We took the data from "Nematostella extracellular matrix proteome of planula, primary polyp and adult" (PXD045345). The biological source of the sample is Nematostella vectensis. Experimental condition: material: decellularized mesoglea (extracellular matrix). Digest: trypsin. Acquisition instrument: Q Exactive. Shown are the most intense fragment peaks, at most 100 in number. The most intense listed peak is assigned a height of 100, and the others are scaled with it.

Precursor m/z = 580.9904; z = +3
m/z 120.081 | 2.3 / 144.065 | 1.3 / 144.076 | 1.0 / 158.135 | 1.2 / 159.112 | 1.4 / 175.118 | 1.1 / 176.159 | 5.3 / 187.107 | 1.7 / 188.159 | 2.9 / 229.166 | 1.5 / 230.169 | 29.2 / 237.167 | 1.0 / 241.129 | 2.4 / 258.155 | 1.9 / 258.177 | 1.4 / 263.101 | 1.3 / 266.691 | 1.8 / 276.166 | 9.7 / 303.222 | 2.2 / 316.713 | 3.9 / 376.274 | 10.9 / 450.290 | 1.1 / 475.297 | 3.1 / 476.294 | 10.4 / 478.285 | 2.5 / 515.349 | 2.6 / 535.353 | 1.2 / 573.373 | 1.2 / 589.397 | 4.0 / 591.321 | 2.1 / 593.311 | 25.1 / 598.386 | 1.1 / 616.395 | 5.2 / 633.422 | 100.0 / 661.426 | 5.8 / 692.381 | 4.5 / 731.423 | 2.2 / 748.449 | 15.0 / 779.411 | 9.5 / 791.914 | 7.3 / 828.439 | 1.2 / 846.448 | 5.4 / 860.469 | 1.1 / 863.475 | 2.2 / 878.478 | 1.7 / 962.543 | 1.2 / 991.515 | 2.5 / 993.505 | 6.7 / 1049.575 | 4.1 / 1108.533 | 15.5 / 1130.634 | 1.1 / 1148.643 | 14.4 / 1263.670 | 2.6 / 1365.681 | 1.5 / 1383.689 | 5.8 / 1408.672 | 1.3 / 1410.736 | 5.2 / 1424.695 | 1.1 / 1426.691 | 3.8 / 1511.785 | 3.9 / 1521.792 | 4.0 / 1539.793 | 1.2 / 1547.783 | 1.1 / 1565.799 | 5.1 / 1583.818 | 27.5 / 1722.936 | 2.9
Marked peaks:
376.274 → y1
266.691 → y2^2
633.422 → y3
748.449 → y4
863.475 → y5
962.543 → y6
1049.575 → y7
1148.643 → y8
1263.670 → y9
1410.736 → y10
478.285 → b2
593.311 → b3
692.381 → b4
779.411 → b5
878.478 → b6
993.505 → b7
1108.533 → b8
1365.681 → b10
515.349 → y2-NH3
258.177 → y2-NH3^2
616.395 → y3-NH3
731.423 → y4-NH3
846.448 → y5-NH3
1130.634 → y8-H2O
860.469 → b6-H2O
303.222 → a1
450.290 → a2
159.112 → internal-VS-CO
187.107 → internal-VS
258.155 → internal-TR
263.101 → internal-FD
120.081 → imm(F)
230.169 → tag ion
Interpretation: [TMT6plex]-TFDVSVDDTRK[TMT6plex]
Chance of being right: 99%
Share of listed intensity explained: 69%
From protein: Ig-like domain-containing protein (NEMVEDRAFT_v1g80763, A7RGM1)